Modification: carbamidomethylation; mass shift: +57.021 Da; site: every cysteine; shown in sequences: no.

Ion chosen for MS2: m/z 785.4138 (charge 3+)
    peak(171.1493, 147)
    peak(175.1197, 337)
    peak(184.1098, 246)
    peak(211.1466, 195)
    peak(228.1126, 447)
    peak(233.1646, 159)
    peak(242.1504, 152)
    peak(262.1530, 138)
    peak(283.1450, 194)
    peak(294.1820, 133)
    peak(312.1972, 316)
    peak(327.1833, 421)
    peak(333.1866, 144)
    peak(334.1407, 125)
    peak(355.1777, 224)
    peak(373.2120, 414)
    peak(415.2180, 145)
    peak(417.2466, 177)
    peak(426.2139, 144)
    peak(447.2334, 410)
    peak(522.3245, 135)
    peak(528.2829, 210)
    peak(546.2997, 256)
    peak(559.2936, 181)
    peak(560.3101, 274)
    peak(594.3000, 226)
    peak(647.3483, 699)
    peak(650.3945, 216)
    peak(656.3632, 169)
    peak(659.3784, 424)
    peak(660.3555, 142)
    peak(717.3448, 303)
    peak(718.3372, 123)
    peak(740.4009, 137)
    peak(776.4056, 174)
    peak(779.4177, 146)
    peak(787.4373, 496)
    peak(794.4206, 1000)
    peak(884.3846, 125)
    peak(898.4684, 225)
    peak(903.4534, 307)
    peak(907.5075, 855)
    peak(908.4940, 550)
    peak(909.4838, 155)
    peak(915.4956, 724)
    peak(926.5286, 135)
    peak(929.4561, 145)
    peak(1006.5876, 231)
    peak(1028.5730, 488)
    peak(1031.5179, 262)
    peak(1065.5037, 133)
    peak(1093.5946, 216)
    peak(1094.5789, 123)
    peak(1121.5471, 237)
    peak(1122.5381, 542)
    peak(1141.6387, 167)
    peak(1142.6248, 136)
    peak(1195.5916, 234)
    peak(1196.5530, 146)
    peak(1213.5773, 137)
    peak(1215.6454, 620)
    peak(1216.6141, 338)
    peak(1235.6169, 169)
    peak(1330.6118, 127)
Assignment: VVDTLGAGDTFNASVIFSLSQGR
How sure: 0.99
Elemental formula: C103H164N28O35
Backbone bonds with an ion: 11 of 22
Source protein: Ketohexokinase (KHK, P50053)
Taxon: Homo sapiens
Observed mass: 2353.220 Da
Residues whose order the peaks leave open: V1-T4, L5-A7, G8-T10, F11-A13, S20-G22
What each peak is:
a2: 171.1493
y1: 175.1197
int. LGA: 242.1504
b4: 415.2180
y4: 447.2334
y5: 560.3101
y6: 647.3483
b7: 656.3632
y7-H2O: 776.4056
y7: 794.4206
y8: 907.5075
b10: 929.4561
y9: 1006.5876
y10: 1093.5946
b14-H2O: 1330.6118

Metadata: Sample organism: Homo sapiens. Conditions of this sample: material: kidney biopsy, formalin-fixed paraffin-embedded; clinical group: focal segmental glomerulosclerosis (children). Proteins were cut into peptides with trypsin. The fragmentation method was HCD, and the measurements were made on Q Exactive HF.